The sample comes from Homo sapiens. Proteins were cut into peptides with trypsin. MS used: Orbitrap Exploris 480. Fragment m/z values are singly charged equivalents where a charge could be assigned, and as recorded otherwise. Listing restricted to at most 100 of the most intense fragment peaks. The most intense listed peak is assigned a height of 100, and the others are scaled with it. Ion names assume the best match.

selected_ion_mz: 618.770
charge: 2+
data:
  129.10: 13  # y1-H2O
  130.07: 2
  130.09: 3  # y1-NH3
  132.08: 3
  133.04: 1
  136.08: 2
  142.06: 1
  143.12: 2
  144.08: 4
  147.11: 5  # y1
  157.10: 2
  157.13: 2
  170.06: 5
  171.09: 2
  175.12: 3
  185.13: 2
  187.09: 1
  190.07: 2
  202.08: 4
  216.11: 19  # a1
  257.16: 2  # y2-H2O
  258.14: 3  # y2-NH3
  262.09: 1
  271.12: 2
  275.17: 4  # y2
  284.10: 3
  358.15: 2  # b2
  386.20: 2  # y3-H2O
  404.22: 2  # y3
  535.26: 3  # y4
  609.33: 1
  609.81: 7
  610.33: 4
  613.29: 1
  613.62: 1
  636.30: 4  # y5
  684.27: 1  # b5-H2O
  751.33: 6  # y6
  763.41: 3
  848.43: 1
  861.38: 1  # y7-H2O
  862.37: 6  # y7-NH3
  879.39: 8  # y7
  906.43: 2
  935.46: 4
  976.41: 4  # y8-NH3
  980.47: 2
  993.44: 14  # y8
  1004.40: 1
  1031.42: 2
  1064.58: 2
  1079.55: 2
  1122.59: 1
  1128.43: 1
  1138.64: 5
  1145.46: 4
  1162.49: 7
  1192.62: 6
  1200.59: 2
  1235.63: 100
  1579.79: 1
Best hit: [Carbamidomethyl]-WNQDTMEQK, 90%
PTMs: carbamidomethylation on the N-terminus
Chemical formula: C51H77N15O19S
Protein match: Splicing factor 1 (SF1, Q15637)
Taxon: Homo sapiens
Order taken from the database: none